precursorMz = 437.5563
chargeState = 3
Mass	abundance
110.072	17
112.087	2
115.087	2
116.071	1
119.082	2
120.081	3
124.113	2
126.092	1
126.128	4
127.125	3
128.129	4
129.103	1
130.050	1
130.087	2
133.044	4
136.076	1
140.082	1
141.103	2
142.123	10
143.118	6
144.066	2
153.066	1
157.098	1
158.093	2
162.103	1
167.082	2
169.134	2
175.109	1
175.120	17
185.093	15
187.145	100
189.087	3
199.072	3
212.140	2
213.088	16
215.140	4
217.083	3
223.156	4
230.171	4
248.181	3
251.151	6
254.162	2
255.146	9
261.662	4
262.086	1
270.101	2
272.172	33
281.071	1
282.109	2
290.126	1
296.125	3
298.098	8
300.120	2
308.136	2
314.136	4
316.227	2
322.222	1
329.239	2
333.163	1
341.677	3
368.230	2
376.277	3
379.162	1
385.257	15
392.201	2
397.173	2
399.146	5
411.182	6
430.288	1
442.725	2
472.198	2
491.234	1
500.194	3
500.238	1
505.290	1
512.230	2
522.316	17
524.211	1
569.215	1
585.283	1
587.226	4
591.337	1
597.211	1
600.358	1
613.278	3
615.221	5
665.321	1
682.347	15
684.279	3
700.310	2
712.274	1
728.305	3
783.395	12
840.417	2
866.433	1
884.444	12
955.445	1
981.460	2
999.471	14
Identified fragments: 110.072 = H immonium, 112.087 = R-NH3 immonium, 133.044 = C(cam) immonium, 158.093 = y1-NH3, 175.120 = y1, 185.093 = internal PN[Deamidated]-CO, 187.145 = a2, 189.087 = internal N[Deamidated]T-CO, 199.072 = internal N[Deamidated]T-H2O, 213.088 = internal PN[Deamidated], 215.140 = b2, 217.083 = internal N[Deamidated]T, 223.156 = internal HL-CO, 251.151 = internal HL, 254.162 = y2-H2O, 255.146 = y2-NH3, 261.662 = y4²⁺, 262.086 = internal TC[Carbamidomethyl], 270.101 = internal C[Carbamidomethyl]H-CO, 272.172 = y2, 296.125 = internal PN[Deamidated]T-H2O, 298.098 = internal C[Carbamidomethyl]H, 314.136 = internal PN[Deamidated]T, 333.163 = y5-NH3²⁺, 341.677 = y5²⁺, 368.230 = y3-NH3, 385.257 = y3, 392.201 = y6²⁺, 399.146 = internal TC[Carbamidomethyl]H, 411.182 = internal C[Carbamidomethyl]HL, 442.725 = y7²⁺, 491.234 = y8-H2O²⁺, 500.194 = internal TTC[Carbamidomethyl]H, 500.238 = y8²⁺, 505.290 = y4-NH3, 512.230 = internal TC[Carbamidomethyl]HL, 522.316 = y4, 665.321 = y5-NH3, 682.347 = y5, 712.274 = internal PN[Deamidated]TTC[Carbamidomethyl]H, 783.395 = y6, 866.433 = y7-H2O, 884.444 = y7, 981.460 = y8-H2O, 999.471 = y8
Matches:
* TIPN[Deamidated]TTC[Carbamidomethyl]HLPR - confident, 99%
PTMs: deamidation on N4 and carbamidomethylation on C7
Molecular formula: C55H91N17O18S
Precursor error: +1.7 ppm
Share of listed intensity explained: 77%
Bonds covered: 9 of 10
Protein's organism: Mus musculus
Neutral mass: 1309.647 Da

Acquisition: Derived from Mus musculus. Recorded for this sample: strain: C57BL/6J; material: pancreatic islets.